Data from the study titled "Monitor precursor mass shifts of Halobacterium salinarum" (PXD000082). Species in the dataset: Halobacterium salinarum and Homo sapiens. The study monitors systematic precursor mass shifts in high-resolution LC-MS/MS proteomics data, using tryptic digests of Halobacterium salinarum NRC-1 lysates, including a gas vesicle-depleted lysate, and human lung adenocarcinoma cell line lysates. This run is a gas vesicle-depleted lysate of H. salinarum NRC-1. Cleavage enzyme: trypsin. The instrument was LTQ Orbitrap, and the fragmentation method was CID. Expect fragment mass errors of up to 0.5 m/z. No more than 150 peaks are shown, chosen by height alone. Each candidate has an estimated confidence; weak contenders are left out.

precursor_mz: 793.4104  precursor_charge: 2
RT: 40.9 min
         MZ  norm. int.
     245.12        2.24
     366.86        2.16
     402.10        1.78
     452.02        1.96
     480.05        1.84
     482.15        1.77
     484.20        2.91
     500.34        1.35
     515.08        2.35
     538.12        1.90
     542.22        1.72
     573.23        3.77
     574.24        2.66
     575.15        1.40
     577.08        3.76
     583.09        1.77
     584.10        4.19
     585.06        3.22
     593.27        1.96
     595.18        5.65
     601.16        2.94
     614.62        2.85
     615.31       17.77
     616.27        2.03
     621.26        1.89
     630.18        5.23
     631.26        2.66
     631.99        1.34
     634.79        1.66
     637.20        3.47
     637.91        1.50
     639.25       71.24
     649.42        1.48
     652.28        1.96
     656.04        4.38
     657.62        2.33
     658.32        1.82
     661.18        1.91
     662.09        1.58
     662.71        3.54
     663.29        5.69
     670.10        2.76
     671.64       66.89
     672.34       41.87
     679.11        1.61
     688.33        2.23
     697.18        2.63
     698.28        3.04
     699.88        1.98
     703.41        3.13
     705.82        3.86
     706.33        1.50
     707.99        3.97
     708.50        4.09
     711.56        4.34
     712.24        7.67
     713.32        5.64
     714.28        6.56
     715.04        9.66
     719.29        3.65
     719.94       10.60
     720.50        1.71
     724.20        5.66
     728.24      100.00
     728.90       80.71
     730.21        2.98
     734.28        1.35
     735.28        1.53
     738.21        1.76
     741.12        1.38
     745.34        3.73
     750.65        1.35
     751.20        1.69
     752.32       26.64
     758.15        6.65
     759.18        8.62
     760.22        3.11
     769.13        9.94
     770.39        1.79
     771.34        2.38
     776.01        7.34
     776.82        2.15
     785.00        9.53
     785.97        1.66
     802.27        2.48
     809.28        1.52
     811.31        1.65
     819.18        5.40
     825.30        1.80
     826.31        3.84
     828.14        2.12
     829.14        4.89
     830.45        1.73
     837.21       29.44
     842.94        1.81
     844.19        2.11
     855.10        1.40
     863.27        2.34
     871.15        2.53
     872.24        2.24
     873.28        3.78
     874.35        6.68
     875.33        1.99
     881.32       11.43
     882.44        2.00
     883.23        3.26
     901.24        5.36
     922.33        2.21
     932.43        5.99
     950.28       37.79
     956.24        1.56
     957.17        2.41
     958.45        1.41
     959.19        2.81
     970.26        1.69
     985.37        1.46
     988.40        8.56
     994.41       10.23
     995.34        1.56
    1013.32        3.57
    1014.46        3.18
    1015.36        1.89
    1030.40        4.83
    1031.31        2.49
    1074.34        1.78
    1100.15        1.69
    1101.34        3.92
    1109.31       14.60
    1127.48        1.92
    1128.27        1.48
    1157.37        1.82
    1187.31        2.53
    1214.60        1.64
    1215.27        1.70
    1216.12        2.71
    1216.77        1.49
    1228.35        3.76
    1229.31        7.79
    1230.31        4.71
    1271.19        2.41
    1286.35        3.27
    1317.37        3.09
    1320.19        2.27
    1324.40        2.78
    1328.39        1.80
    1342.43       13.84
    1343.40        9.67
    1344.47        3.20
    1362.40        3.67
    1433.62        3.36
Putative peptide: GAMAELGKDPEEILL
Estimated confidence: 0.90
PTMs: none | Calculated monoisotopic mass: 1584.8069 Da | Share of listed intensity explained: 19% | Backbone bonds with an ion: 5 of 14 | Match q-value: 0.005 | From protein: 2-ketoglutarate ferredoxin oxidoreductase (Beta) (korB, F2Z6I7) | Protein positions: 44-58 | Peptide ends: one end was not made by the enzyme
Explained peaks: y2 = 245.12, b6 = 573.23, b7 = 630.18, b7 13C = 631.26, b13^2 = 671.64, b14^2 = 728.24, b9 = 873.28